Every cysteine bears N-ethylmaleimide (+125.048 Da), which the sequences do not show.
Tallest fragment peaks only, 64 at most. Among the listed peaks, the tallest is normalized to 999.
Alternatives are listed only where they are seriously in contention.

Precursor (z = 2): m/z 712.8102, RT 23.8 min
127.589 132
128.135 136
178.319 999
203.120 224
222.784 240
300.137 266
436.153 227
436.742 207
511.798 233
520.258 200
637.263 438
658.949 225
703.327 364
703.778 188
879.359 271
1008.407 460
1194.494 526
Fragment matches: 637.26 [y_5], 879.36 [y_7 +QN], 1008.41 [y_8 +E], 1194.49 [y_10 +SV], 300.14 [b_3-H2O], 203.12 [a_2]
Ranked matches: {"VMSVEQNGEEM[Oxidation]R": "good"}
Modifications: oxidation on M11; Chemical formula: C55H93N17O23S2; Precursor error: -0.9 ppm; Share of listed intensity explained: 41%; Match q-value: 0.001; Precursor neutral mass: 1423.606 Da; Order not fixed by the main ion series: V1-M2, S3-V4, Q6-N7, G8-R12

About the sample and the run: Species listed for the study: Yarrowia lipolytica and Rhodotorula toruloides. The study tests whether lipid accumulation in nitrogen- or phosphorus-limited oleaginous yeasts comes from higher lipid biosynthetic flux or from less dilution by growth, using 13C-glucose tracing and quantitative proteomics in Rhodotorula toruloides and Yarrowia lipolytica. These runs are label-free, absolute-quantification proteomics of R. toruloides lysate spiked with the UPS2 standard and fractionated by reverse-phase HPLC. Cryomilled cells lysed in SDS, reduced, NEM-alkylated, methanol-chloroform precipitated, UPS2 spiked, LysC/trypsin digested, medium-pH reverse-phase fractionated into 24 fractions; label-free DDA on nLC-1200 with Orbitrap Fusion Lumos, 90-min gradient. Experimental condition: strain: IFO0880; material: cells; method: label-free data-dependent acquisition, Orbitrap Fusion Lumos. enzyme=trypsin. Fragmentation was carried out by HCD.